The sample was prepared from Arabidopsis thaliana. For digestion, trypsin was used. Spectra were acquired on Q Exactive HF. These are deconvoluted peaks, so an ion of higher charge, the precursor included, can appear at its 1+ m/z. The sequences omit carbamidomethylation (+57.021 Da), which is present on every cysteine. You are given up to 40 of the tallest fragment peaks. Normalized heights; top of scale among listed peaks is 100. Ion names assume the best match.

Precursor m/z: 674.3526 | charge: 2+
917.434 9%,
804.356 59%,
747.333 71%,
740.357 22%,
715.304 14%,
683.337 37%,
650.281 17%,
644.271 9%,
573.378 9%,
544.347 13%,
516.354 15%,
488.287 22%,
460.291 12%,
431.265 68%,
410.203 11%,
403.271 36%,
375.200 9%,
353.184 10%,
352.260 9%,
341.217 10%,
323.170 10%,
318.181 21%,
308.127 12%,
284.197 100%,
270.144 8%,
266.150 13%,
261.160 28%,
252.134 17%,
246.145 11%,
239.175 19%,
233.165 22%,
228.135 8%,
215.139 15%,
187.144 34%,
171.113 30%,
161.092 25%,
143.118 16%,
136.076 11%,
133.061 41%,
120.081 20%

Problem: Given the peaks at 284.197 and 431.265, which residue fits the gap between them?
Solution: The gap amounts to 147.068; the matching residue is phenylalanine (F) at residue mass 147.068.

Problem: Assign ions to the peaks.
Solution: 161.092 -> y2, 308.127 -> y3, 650.281 -> y7, 747.333 -> y8, 804.356 -> y9, 917.434 -> y10, 171.113 -> b2, 284.197 -> b3, 431.265 -> b4, 544.347 -> b5, 683.337 -> y8-CH4SO, 740.357 -> y9-CH4SO, 143.118 -> a2, 403.271 -> a4, 516.354 -> a5, 233.165 -> int IF-CO, 252.134 -> int GPP, 261.160 -> int IF, 266.150 -> int PPA, 318.181 -> int FLG, 323.170 -> int GPPA, 353.184 -> int PPAS, 120.081 -> Imm-F

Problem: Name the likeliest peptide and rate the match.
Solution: GIIFLGPPASSM[Oxidation]AA (confidence 99%)

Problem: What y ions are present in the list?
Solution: y2, y3, y7, y8, y9 and y10.

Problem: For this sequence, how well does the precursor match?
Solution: Error in ppm: +0.2 (calculated m/z 674.3525).

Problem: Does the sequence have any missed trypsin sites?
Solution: No.

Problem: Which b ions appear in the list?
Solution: b2, b3, b4 and b5.